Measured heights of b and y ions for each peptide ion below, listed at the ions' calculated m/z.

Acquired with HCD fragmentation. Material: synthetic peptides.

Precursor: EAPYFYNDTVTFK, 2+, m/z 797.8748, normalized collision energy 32
147.113|14% "y1"
201.087|14% "b2"
294.181|19% "y2"
298.140|7% "b3"
395.229|43% "y3"
461.203|3% "b4"
494.297|12% "y4"
567.777|1% "y9++"
595.345|22% "y5"
608.271|3% "b5"
649.309|2% "y10++"
697.835|52% "y11++"
710.372|14% "y6"
733.354|2% "y12++"
771.335|1% "b6"
824.415|42% "y7"
885.378|1% "b7"
987.478|88% "y8"
1134.547|100% "y9"
1297.610|37% "y10"
1394.663|14% "y11"

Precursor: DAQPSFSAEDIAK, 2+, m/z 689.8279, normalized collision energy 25
147.113|3% "y1"
187.071|17% "b2"
218.150|2% "y2"
315.130|17% "b3"
331.234|1% "y3"
440.724|1% "y8++"
446.261|2% "y4"
532.767|31% "y10++"
575.304|2% "y5"
596.796|5% "y11++"
646.341|3% "y6"
733.373|9% "y7"
880.441|14% "y8"
967.473|5% "y9"
1064.526|100% "y10"

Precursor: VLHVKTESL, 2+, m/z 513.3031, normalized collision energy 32
110.071|18% "imm H"
132.102|9% "y1"
213.160|7% "b2"
219.134|16% "y2"
289.163|1% "y5++"
339.719|1% "b6++"
348.177|1% "y3"
350.219|29% "b3"
404.240|2% "b7++"
407.227|100% "y7++"
447.756|4% "b8++"
449.224|2% "y4"
449.287|7% "b4"
463.769|18% "y8++"
577.319|24% "y5"
676.388|25% "y6"
678.430|2% "b6"
807.472|4% "b7"
813.446|30% "y7"
894.504|2% "b8"
926.531|2% "y8"

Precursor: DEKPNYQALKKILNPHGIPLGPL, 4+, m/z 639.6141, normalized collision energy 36
132.102|2% "y1"
187.090|1% "b3++"
229.155|100% "y2"
245.077|5% "b2"
286.176|25% "y3"
373.172|2% "b3"
374.169|1% "b6++"
399.260|1% "y4"
438.198|1% "b7++"
470.225|1% "b4"
473.717|1% "b8++"
496.313|3% "y5"
530.259|1% "b9++"
552.642|1% "b14+++"
584.267|1% "b5"
630.679|2% "b16+++"
649.686|22% "b17+++"
658.354|1% "b11++"
687.381|30% "b18+++"
696.077|1% "y19+++"
714.896|1% "b12++"
719.732|3% "b19+++"
747.331|1% "b6"
757.427|2% "b20+++"
771.438|1% "b13++"
776.434|9% "b21+++"
828.459|2% "b14++"
875.389|1% "b7"
876.986|1% "b15++"
945.515|1% "b16++"
946.427|1% "b8"
974.026|1% "b17++"
1030.568|6% "b18++"
1059.510|1% "b9"

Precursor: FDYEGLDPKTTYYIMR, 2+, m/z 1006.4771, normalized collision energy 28
175.119|3% "y1"
263.103|3% "b2"
426.166|5% "b3"
555.209|9% "b4"
586.810|15% "y9++"
725.314|4% "b6"
729.376|13% "y12++"
793.898|3% "y13++"
840.341|31% "b7"
875.429|29% "y14++"
932.943|3% "y15++"
947.466|4% "y7"
1172.613|100% "y9"
1287.640|15% "y10"
1400.724|3% "y11"
1457.746|4% "y12"

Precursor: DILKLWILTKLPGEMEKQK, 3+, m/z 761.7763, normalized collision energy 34
147.113|22% "y1"
229.118|31% "b2"
275.171|7% "y2"
342.202|14% "b3"
403.266|10% "y3"
470.297|5% "b4"
473.737|30% "y8++"
530.279|6% "y9++"
532.309|5% "y4"
583.381|17% "b5"
594.326|4% "y10++"
663.349|7% "y5"
669.431|11% "b11++"
701.392|4% "y12++"
757.934|4% "y13++"
769.461|11% "b6"
792.392|5% "y6"
849.413|13% "y7"
850.974|11% "y14++"
882.545|14% "b7"
907.516|10% "y15++"
946.466|100% "y8"
971.563|7% "y16++"
995.629|9% "b8"
1028.105|4% "y17++"
1059.550|16% "y9"
1096.677|7% "b9"
1187.645|4% "y10"
1224.771|3% "b10"
1288.693|3% "y11"

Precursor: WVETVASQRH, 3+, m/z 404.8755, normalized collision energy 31
156.077|40% "y1"
220.622|1% "y3++"
264.138|17% "y4++"
286.155|9% "b2"
299.656|25% "y5++"
312.178|3% "y2"
349.191|12% "y6++"
399.714|15% "y7++"
415.198|2% "b3"
440.236|17% "y3"
464.236|12% "y8++"
513.770|7% "y9++"
516.245|3% "b4"
527.268|74% "y4"
529.275|1% "b9++"
598.306|100% "y5"
697.374|25% "y6"
773.383|1% "b7"
798.422|21% "y7"
927.464|4% "y8"

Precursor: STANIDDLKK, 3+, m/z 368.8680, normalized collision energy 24
147.113|17% "y1"
189.087|29% "b2"
194.650|15% "y3++"
252.163|10% "y4++"
275.208|10% "y2"
309.676|7% "y5++"
366.219|8% "y6++"
374.167|5% "b4"
388.292|10% "y3"
423.240|46% "y7++"
458.759|100% "y8++"
487.251|7% "b5"
503.319|24% "y4"
509.282|24% "y9++"
618.346|58% "y5"
731.430|44% "y6"
845.473|21% "y7"